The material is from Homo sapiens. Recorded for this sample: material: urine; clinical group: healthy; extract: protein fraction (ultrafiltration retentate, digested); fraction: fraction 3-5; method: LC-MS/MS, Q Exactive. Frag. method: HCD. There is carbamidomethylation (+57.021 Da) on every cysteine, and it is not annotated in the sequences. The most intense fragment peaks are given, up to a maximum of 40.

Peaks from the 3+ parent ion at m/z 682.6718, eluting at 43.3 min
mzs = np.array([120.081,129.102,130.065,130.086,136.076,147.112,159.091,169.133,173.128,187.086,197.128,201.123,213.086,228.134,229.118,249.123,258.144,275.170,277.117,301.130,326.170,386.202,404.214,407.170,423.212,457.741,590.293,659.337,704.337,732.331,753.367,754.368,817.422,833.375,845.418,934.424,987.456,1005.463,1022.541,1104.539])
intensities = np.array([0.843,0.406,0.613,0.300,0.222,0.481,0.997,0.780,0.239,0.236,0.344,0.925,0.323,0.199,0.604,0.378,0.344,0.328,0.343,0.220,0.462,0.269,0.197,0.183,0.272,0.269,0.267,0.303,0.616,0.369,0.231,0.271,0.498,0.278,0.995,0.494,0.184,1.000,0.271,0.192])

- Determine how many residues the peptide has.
  17 residues in total.

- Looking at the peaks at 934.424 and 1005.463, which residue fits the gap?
  Observed 71.039, residue mass 71.037, matched to alanine (A).

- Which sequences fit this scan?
  LPDIYGWPVATENWEQK
P(correct): 99%
Competing matches: none close

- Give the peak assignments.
  y8 1005.463; Imm-W 159.091; b7 845.418; internal-DI-CO 201.123; internal-PV-CO 169.133; y5 704.337; internal-DI 229.118; a7 817.422; y7 934.424; y1 147.112; b3 326.170; y1-H2O 129.102; internal-PDIYGW 732.331; y2-NH3 258.144; internal-PV 197.128; y2 275.170; internal-PD 213.086; b6 659.337; y1-NH3 130.086; y6 833.375; y3-H2O 386.202; y4 590.293; Imm-Y 136.076; internal-NW 301.130; y3 404.214; y9 1104.539; y8-H2O 987.456; internal-YGW 407.170

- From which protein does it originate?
  Neprilysin (MME, P08473), residues 161 to 177.

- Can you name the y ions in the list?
  y1, y2, y3, y4, y5, y6, y7, y8 and y9.

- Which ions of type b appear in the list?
  b3, b6 and b7.